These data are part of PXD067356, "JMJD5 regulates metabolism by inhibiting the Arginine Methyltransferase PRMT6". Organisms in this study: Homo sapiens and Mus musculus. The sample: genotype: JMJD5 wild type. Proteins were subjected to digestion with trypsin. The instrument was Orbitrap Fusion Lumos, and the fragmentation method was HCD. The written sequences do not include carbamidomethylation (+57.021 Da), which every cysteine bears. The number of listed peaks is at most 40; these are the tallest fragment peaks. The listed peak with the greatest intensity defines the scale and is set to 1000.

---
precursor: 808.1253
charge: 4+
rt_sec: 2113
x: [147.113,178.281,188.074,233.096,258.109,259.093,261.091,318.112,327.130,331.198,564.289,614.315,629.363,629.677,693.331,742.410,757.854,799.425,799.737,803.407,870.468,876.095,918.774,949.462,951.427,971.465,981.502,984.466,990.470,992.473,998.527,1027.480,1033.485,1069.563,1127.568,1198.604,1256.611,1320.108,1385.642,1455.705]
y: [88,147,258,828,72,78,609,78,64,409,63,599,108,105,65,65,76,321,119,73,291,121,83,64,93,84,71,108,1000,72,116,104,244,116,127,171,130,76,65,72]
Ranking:
* MEGGTENDLRILEQEEEEEQAGKPGEPSK, 99%
Modified residues: none
Monoisotopic mass: 3228.4728 Da
Share of listed intensity explained: 76%
Backbone bonds with an ion: 16 of 28
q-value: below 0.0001
Organism: Homo sapiens
Precursor neutral mass: 3228.472 Da
Order not fixed by the main ion series: G4-T5, E6-D8, L9-E15, P24-E26, P27-S28
Interpreted peaks: y1 = 147.113, a2 = 233.096, int. EQ = 258.109, int. EE = 259.093, b2 = 261.091, b3 = 318.112, y3 = 331.198, y11++ = 564.289, y6 = 614.315, y13++ = 693.331, y7 = 742.410, y14++ = 757.854, y8 = 799.425, y9 = 870.468, y24+++ = 918.774, y26+++ = 971.465, y10-NH3 = 981.502, y27+++ = 990.470, y10 = 998.527, y28+++ = 1033.485, y11 = 1127.568, y21++ = 1198.604, y12 = 1256.611